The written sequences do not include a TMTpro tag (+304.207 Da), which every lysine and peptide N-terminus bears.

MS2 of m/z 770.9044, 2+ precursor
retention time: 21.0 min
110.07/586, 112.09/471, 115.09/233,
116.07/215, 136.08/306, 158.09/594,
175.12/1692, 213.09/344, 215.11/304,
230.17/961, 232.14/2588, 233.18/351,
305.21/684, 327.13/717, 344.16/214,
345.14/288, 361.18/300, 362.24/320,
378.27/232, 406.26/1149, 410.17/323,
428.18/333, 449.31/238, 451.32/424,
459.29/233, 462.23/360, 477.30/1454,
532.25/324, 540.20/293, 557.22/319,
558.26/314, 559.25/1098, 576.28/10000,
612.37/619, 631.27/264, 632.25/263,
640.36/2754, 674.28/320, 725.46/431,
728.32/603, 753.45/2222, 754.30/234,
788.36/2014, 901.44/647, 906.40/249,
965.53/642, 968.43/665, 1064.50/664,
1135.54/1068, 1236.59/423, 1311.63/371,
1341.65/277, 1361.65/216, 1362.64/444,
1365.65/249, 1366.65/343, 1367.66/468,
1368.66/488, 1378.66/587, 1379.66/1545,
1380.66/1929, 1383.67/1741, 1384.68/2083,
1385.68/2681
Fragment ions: y1+ 175.12, y2+ 232.14, y3+ 361.18, y4+ 462.23, y5+ 576.28, y7+ 788.36, y8+ 901.44, y9+ 1064.50, y10+ 1135.54, b1+ 406.26, b2+ 477.30, b3+ 640.36, b4+ 753.45, b6+ 965.53, y1-NH3+ 158.09, y2-NH3+ 215.11, y3-NH3+ 344.16, y5-H2O+ 558.26, y5-NH3+ 559.25, y6-NH3+ 674.28, b2-H2O+ 459.29, a1+ 378.27, a2+ 449.31, a3+ 612.37, a4+ 725.46, internal PD 213.09, internal PDN 327.13, internal NTE 345.14, internal PDNT 428.18, internal PDNTE 557.22, Imm-R-NH3 112.09, Imm-Y 136.08, intact tag 305.21
Peptide call: TAYLPDNTEGR
Confidence: 99%
Molecular formula: C60[13C]7H106N16[15N]2O23; Monoisotopic mass: 1539.7854 Da; Explained intensity: 64%; Backbone bonds with an ion: 9 of 10; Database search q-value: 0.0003; Species: Mus musculus; Order taken from the database: P5-D6

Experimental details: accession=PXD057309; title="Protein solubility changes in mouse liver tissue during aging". The biological material was derived from Mus musculus. The study examines how protein solubility changes in mouse liver with age, profiling soluble and insoluble (insolubilome) protein fractions. Liver tissue fractions from mice of different ages were TMT 18-plex labelled, pooled and fractionated, so each run holds all conditions. Experimental condition: run type: fraction series; material: liver; fraction: 22. The proteins underwent trypsin digestion. Setup: Orbitrap Exploris 480, HCD.